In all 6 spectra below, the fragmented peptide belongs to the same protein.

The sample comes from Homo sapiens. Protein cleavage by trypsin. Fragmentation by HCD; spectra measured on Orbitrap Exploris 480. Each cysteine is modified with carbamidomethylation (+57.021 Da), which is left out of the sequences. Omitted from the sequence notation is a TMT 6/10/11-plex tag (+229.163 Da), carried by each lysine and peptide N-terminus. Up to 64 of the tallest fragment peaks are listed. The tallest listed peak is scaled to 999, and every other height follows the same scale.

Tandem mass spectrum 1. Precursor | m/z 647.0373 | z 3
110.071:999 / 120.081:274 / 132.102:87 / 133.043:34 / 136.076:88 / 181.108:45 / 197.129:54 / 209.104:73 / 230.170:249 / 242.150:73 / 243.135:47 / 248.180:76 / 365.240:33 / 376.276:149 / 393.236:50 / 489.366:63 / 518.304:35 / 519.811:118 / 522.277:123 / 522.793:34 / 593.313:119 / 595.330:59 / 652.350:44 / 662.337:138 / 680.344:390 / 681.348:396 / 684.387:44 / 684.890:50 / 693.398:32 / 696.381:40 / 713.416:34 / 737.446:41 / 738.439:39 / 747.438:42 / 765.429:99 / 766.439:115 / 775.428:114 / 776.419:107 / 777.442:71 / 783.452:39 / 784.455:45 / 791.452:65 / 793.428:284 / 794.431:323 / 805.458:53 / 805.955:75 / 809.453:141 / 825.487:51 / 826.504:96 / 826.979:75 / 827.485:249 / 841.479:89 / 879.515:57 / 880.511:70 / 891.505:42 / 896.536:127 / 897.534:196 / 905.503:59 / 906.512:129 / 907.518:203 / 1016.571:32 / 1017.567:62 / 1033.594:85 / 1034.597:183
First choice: YEASLIHALRPAGAQL
Conf.: 99%
Assignments: 110.071 -> imm. H, 680.344 -> b4, 793.428 -> b5, 230.170 -> cleaved tag, 662.337 -> b4-H2O, 906.512 -> b6, 896.536 -> y9, 522.277 -> b2, 593.313 -> b3, 775.428 -> b5-H2O, 765.429 -> y15-NH3++, 136.076 -> imm. Y, 132.102 -> y1, 1033.594 -> y10, 209.104 -> internal HA, 242.150 -> y2-H2O, 879.515 -> y9-NH3, 825.487 -> y8, 393.236 -> b1, 243.135 -> y2-NH3, 181.108 -> internal HA-CO, 652.350 -> a4, 365.240 -> a1, 1016.571 -> y10-NH3

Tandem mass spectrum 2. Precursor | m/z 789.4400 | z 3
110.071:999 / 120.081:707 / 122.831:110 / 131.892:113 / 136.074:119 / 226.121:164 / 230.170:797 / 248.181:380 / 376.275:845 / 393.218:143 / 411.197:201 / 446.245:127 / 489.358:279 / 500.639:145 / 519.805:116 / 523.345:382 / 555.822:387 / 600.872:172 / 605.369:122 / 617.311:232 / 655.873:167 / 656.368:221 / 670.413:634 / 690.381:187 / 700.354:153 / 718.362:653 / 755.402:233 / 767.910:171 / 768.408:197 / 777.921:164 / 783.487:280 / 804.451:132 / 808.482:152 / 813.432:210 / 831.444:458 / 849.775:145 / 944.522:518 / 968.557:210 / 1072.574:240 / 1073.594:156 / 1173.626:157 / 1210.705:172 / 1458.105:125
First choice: SEGNTILQTPQNAIFFK
Conf.: 99%
Assignments: 376.275 -> y1, 230.170 -> cleaved tag, 120.081 -> imm. F, 718.362 -> b5, 670.413 -> y3, 944.522 -> b7, 831.444 -> b6, 523.345 -> y2, 783.487 -> y4, 1072.574 -> b8, 617.311 -> b4, 813.432 -> b6-H2O, 411.197 -> internal PQNA, 1173.626 -> b9, 700.354 -> b5-H2O, 446.245 -> b2

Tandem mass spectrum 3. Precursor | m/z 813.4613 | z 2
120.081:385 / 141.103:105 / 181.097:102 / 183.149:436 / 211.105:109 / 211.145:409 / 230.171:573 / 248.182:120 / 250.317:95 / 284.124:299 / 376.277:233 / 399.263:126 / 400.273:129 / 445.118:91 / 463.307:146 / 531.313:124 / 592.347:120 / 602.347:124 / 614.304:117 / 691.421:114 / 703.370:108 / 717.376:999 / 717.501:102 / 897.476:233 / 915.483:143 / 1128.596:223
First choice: GIMADPTVNVPLLG
Conf.: 99%
Assignments: 717.376 -> b5, 230.171 -> cleaved tag, 284.124 -> internal ADP, 897.476 -> b7-H2O, 1128.596 -> b9, 915.483 -> b7, 400.273 -> b2, 399.263 -> y4, 602.347 -> b4, 531.313 -> b3

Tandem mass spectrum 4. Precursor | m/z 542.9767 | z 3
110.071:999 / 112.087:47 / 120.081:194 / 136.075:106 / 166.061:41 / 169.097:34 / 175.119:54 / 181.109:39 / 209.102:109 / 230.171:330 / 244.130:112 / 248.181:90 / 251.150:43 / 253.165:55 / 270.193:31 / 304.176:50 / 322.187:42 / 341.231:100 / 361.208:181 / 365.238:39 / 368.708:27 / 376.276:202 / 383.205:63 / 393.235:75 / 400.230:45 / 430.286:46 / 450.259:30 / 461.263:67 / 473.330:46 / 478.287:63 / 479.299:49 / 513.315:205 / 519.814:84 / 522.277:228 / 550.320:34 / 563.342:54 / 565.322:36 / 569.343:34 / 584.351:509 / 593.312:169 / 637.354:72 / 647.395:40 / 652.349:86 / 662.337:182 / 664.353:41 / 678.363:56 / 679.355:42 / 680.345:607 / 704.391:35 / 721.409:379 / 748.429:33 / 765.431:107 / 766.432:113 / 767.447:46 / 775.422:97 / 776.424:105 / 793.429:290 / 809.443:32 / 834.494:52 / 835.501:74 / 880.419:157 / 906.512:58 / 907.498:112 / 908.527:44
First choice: YEASLIHALRPAG
Conf.: 99%
Assignments: 110.071 -> imm. H, 680.345 -> b4, 584.351 -> y6, 721.409 -> y7, 230.171 -> cleaved tag, 793.429 -> b5, 522.277 -> b2, 513.315 -> y5, 662.337 -> b4-H2O, 361.208 -> y7++, 593.312 -> b3, 244.130 -> y3, 209.102 -> internal HA, 765.431 -> a5, 136.075 -> imm. Y, 341.231 -> internal ALR, 775.422 -> b5-H2O, 652.349 -> a4, 393.235 -> b1, 383.205 -> y4-NH3, 478.287 -> internal HALR, 906.512 -> b6, 834.494 -> y8, 112.087 -> imm. R-NH3, 767.447 -> b12-H2O++, 400.230 -> y4, 251.150 -> internal IH, 322.187 -> internal IHA, 365.238 -> a1, 181.109 -> internal HA-CO, 565.322 -> a3, 169.097 -> internal PA, 270.193 -> internal LR

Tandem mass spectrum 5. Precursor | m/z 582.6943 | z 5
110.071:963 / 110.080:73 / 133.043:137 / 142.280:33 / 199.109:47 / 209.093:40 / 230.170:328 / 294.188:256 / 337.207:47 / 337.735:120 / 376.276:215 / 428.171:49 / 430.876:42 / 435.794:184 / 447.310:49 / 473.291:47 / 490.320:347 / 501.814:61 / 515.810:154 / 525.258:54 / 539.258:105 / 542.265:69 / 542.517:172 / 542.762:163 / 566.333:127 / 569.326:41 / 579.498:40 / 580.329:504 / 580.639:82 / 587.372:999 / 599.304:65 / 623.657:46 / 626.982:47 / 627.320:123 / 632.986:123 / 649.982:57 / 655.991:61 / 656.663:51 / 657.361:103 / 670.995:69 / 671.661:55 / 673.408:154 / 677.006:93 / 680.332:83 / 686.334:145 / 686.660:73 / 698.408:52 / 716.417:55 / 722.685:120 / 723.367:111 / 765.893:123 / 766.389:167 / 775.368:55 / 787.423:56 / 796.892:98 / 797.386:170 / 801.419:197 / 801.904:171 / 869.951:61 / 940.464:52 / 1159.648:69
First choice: SKPVCEPGCGAHGTCHEPNK
Conf.: 99%
Assignments: 587.372 -> y3, 110.071 -> imm. H, 580.329 -> b6++, 490.320 -> y2, 230.170 -> cleaved tag, 294.188 -> y3++, 376.276 -> y1, 801.419 -> b11++, 435.794 -> b4++, 766.389 -> b10++ M+1, 515.810 -> b5++, 686.334 -> b15+++, 133.043 -> imm. C(cam), 632.986 -> b14+++, 765.893 -> b10++, 337.735 -> b2++, 657.361 -> b8++, 1159.648 -> b6, 599.304 -> b13+++, 869.951 -> b12++, 716.417 -> y4, 940.464 -> b14-NH3++, 698.408 -> y4-H2O, 473.291 -> y2-NH3

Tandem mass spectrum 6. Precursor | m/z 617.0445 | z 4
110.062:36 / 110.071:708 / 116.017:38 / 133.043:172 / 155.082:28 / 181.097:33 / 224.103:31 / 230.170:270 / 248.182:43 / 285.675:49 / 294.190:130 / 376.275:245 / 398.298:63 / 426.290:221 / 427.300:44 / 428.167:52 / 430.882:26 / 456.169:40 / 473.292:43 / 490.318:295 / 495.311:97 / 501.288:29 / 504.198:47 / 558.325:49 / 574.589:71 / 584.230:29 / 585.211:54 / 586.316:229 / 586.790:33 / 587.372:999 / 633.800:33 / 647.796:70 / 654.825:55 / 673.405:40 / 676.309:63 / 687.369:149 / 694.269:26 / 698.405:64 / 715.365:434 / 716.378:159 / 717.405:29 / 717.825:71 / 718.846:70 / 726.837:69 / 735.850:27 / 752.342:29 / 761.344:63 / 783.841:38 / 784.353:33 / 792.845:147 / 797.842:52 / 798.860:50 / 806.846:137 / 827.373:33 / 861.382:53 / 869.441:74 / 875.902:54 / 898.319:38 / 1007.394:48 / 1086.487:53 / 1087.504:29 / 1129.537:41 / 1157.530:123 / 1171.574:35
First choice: PVCEPGCGAHGTCHEPNK
Conf.: 99%
Assignments: 587.372 -> y3, 110.071 -> imm. H, 715.365 -> b4, 490.318 -> y2, 230.170 -> cleaved tag, 376.275 -> y1, 586.316 -> b3, 426.290 -> b2, 133.043 -> imm. C(cam), 687.369 -> a4, 806.846 -> b13++, 294.190 -> y3++, 1157.530 -> b9, 869.441 -> b6, 717.825 -> b12-H2O++, 647.796 -> b10++, 718.846 -> y11++, 726.837 -> b12++, 698.405 -> y4-H2O, 676.309 -> b11++, 398.298 -> a2, 654.825 -> y9++, 875.902 -> y14++, 1086.487 -> b8, 797.842 -> b13-H2O++, 798.860 -> y12++, 285.675 -> y3-NH3++, 558.325 -> a3, 473.292 -> y2-NH3, 1129.537 -> a9, 456.169 -> internal HGTC, 1171.574 -> y8, 827.373 -> y13++, 155.082 -> internal PG

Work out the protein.
Wnt inhibitory factor 1 (WIF1, Q9Y5W5).

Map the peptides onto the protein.
GIMADPTVNVPLLG (112-125), SEGNTILQTPQNAIFFK (159-175), SKPVCEPGCGAHGTCHEPNK (306-325), PVCEPGCGAHGTCHEPNK (308-325), YEASLIHALRPAG (341-353), YEASLIHALRPAGAQL (341-356).

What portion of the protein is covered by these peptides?
In residues: 67 of 379, or 18%.